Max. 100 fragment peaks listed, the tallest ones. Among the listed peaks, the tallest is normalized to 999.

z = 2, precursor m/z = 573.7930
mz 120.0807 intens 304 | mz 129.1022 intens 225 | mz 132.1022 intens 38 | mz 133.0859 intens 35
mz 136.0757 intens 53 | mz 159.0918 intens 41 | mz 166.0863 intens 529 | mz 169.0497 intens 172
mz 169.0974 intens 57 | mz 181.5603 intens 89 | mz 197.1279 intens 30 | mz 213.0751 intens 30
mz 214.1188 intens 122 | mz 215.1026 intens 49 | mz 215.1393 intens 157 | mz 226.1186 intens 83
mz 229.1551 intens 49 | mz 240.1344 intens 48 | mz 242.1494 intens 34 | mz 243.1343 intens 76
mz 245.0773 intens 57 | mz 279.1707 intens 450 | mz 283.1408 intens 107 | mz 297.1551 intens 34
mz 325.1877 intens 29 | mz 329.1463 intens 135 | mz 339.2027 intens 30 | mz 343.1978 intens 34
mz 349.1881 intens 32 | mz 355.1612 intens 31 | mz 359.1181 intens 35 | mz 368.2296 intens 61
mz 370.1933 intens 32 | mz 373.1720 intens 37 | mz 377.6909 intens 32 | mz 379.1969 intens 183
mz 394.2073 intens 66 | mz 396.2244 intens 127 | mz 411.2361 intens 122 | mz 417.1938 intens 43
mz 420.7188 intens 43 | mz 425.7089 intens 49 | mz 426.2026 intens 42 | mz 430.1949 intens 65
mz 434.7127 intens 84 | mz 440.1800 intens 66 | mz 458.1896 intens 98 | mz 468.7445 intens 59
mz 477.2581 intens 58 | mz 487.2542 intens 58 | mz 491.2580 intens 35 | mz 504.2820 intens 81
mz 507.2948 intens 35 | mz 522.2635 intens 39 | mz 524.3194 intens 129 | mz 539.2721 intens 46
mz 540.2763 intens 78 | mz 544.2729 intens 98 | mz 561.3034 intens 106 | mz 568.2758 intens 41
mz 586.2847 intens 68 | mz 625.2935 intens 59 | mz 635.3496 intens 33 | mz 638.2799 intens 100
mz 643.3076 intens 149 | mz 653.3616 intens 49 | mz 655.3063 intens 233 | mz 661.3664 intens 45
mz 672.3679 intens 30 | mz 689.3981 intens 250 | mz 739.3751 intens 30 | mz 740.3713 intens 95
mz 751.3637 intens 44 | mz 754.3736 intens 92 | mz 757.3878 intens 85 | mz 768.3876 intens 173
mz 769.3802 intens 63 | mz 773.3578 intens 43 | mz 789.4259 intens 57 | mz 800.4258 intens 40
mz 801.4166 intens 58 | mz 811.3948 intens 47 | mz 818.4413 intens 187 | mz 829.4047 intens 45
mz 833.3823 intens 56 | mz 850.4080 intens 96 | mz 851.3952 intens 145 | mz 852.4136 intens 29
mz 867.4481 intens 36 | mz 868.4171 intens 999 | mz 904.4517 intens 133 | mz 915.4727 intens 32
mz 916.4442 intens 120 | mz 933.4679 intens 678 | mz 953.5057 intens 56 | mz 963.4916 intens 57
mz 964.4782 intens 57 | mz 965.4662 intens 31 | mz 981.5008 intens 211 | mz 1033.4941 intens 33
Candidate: GGVDEKGPQLF
Confidence in the match: high, 99%
Chemical formula: C51H79N13O17
Error: -0.2 ppm
Intensity explained: 63%
Bond coverage: 7 of 10
Protein match: Proteasome subunit alpha type-5 (PSMA5, P28066)
Protein positions: 144-154
Measured neutral mass: 1145.571 Da
What each peak is: 868.42 (b9), 933.47 (y8), 166.09 (y1), 279.17 (y2), 120.08 (imm(F)), 689.40 (y6), 981.50 (b10), 818.44 (y7), 643.31 (b7), 851.40 (b9-NH3), 329.15 (b4), 396.22 (GPQL internal), 214.12 (b3), 411.24 (KGPQ internal), 916.44 (y8-NH3), 283.14 (GPQ internal), 561.30 (y5), 458.19 (b5), 544.27 (y5-NH3), 850.41 (b9-H2O), 434.71 (b9++), 226.12 (PQ internal), 504.28 (y4), 586.28 (b6), 440.18 (b5-H2O), 430.19 (a5), 625.29 (b7-H2O), 801.42 (y7-NH3), 487.25 (y4-NH3), 964.48 (b10-NH3), 963.49 (b10-H2O), 245.08 (DE internal), 953.51 (a10), 425.71 (b9-H2O++), 215.10 (VD internal), 426.20 (b9-NH3++), 568.28 (b6-H2O), 800.43 (y7-H2O), 373.17 (DEK internal), 491.26 (b10++), 242.15 (QL internal), 355.16 (DEK-H2O internal), 339.20 (PQL internal), 672.37 (y6-NH3)

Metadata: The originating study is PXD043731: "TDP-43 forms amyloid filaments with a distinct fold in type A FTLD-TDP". This one is from Homo sapiens. Digestion enzyme: chymotrypsin. Tandem mass spectra were obtained on Orbitrap Eclipse by means of HCD fragmentation.